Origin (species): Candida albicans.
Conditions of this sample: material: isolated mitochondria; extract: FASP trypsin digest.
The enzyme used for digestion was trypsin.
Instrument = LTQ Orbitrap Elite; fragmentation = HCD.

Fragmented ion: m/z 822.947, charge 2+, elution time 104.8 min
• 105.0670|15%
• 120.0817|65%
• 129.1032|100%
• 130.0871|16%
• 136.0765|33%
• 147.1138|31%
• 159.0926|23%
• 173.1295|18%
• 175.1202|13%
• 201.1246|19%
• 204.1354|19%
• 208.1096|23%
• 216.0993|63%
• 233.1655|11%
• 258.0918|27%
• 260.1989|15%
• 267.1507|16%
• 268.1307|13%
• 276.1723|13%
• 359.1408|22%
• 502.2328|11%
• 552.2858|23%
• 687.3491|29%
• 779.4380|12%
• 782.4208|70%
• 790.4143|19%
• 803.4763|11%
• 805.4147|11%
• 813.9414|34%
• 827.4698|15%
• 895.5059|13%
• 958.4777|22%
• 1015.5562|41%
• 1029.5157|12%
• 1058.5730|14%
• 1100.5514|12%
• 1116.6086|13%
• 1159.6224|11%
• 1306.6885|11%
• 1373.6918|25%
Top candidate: QPIFTYIPPNGELR
Reliability: 90%
Other possibilities: -
Molecular formula: C77H117N19O21
Calculated monoisotopic mass: 1643.8671 Da
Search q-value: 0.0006
Source protein: Acetyl-CoA carboxylase (ACC1, A0A1D8PRR7)
Taxon: Candida albicans
Ion assignments:
782.42 → y7
120.08 → imm. F
813.94 → prec-H2O(2+)
136.08 → imm. Y
208.11 → b2-H2O
1058.57 → y9
895.51 → y8
175.12 → y1
1159.62 → y10
1306.69 → y11